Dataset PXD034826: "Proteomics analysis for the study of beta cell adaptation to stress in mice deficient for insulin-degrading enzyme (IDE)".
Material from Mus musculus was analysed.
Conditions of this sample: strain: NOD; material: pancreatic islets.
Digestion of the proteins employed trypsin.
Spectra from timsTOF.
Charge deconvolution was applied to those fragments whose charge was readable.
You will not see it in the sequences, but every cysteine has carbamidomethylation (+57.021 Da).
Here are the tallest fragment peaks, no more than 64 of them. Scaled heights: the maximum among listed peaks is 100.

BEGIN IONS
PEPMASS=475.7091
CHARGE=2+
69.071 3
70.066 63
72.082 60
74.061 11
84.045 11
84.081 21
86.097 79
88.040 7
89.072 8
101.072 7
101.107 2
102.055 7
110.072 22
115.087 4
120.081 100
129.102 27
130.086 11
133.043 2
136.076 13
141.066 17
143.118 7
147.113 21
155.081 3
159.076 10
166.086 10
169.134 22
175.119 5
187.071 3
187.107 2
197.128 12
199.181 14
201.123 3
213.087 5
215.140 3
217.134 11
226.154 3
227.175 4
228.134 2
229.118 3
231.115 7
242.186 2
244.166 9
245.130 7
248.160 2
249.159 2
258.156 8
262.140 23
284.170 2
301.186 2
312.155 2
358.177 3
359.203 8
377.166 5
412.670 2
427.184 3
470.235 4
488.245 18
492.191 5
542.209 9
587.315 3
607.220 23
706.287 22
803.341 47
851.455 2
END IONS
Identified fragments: 147.113 -> y1 +K | 262.140 -> y2 +D | 377.166 -> y3 +D | 492.191 -> y4 +D | 607.220 -> y5 +D | 706.287 -> y6 +V | 803.341 -> y7 +P | 245.130 -> b2 +FP | 129.102 -> y1-H2O | 130.086 -> y1-NH3 | 217.134 -> a2 | 169.134 -> int. PV-CO | 197.128 -> int. PV | 312.155 -> int. PVD | 427.184 -> int. PVDD | 542.209 -> int. PVDDD | 70.066 -> immonium P | 72.082 -> immonium V | 84.081 -> immonium K-NH3 | 88.040 -> immonium D | 101.107 -> immonium K | 120.081 -> immonium F
Candidates: {"FPVDDDDK": "99%"}
Modifications: none
Elemental formula: C41H59N9O17
Matched intensity: 60%
Cleavages seen: 7 of 7
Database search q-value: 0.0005
Observed mass: 949.404 Da
Order taken from the database: none